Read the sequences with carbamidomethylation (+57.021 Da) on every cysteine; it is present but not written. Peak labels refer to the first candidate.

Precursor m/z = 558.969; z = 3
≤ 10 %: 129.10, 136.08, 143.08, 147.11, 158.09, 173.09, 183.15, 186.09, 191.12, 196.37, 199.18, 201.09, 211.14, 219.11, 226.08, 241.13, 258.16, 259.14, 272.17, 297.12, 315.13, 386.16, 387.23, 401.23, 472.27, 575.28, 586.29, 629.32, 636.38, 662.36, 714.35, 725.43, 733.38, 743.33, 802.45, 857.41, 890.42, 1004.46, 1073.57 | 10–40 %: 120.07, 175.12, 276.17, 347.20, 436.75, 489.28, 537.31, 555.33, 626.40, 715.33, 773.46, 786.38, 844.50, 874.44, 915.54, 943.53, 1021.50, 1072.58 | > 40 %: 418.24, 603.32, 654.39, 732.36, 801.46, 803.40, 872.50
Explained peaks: 143.08 [AA internal], 158.09 [y1-NH3], 173.09 [AT internal], 175.12 [y1], 183.15 [PL-CO internal], 186.09 [NA internal], 191.12 [FA-CO internal], 201.09 [AE internal], 211.14 [PL internal], 219.11 [FA internal], 241.13 [b2-NH3], 258.16 [b2], 259.14 [y2-NH3], 276.17 [y2], 297.12 [AEN-H2O internal], 315.13 [AEN internal], 347.20 [y3], 386.16 [AAEN internal], 401.23 [b7++], 418.24 [y4], 436.75 [b8++], 489.28 [y5], 537.31 [b5-H2O], 555.33 [b5], 586.29 [y6-NH3], 603.32 [y6], 626.40 [a6], 636.38 [b6-H2O], 654.39 [b6], 714.35 [y7-H2O], 715.33 [y7-NH3], 732.36 [y7], 773.46 [a7], 786.38 [y8-NH3], 801.46 [b7], 803.40 [y8], 844.50 [a8], 857.41 [y9-NH3], 872.50 [b8], 874.44 [y9], 915.54 [a9], 943.53 [b9], 1021.50 [y10], 1072.58 [b10]
First choice: TRPLSVFAAENAAATR, 0.99
Theoretical neutral mass: 1673.8849 Da
Matched intensity: 89%
Cleavages seen: 12 of 15
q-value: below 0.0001
From protein: Gelsolin (SMACR_02222, A0A8S8ZRN0)
Position in protein: 182-197
Species: Sordaria macrospora
Order taken from the database: T1-R2, P3-S5

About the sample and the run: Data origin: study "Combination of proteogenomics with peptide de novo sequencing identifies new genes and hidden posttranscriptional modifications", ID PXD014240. Species of origin: Sordaria macrospora. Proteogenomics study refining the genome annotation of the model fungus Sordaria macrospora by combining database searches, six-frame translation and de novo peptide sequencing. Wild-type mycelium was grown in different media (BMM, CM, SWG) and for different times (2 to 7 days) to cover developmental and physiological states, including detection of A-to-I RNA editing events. Experimental condition: strain: R19027 (wild type); genotype: wild type; genome: PRJNA391581; material: mycelium; time: 7 days; medium: BMM liquid medium; method: trypsin digestion, pH 8. Proteolysis: trypsin.